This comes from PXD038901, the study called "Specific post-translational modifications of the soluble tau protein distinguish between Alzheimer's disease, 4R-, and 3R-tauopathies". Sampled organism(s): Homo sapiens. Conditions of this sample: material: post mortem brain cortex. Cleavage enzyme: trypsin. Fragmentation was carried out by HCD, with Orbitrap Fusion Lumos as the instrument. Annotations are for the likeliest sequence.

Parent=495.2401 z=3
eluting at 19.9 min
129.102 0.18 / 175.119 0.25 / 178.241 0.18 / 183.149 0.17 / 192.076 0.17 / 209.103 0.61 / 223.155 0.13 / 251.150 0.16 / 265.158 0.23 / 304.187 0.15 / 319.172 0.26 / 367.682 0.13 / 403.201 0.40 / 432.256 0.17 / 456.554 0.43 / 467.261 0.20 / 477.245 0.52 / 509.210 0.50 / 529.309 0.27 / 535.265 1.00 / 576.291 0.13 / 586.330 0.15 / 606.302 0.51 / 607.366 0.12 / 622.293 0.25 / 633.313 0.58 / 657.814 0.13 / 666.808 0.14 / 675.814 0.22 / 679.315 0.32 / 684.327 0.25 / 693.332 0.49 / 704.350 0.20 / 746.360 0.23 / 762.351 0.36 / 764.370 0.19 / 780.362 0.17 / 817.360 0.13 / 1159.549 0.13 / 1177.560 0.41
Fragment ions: none made
Interpretation: unknown